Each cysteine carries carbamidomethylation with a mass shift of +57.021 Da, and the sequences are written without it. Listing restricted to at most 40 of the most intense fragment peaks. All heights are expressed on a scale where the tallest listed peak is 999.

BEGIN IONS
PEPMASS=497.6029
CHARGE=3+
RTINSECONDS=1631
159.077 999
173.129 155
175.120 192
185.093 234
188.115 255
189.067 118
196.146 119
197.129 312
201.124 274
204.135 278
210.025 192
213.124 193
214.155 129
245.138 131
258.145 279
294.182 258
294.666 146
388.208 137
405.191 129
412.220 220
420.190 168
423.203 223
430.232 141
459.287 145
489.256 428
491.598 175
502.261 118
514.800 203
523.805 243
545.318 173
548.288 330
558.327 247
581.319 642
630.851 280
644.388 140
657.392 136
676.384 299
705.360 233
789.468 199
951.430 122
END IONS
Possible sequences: {"ETVDEKLKEIMR": "99%"}
Calculated mass: 1489.7810 Da; Precursor mass error: +3.9 ppm; Matched intensity: 29%; Bonds covered: 8 of 11; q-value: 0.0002; Residues whose order the peaks leave open: E1-T2, E9-M11
Fragment assignments: [(175.120, "y1"), (459.287, "y7++"), (491.598, "prec-H2O+++"), (514.800, "y8-H2O++"), (523.805, "y8++"), (548.288, "y4"), (581.319, "y9++"), (630.851, "y10++"), (676.384, "y5"), (789.468, "y6")]

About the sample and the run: Experimental condition: organism: Plasmodium falciparum; strain: NF54; extract: streptavidin pull-down of biotinylated proteins; method: nanoLC-MS/MS Orbitrap Exploris 480 DDA positive mode. Protease used: trypsin. Fragmentation type: HCD.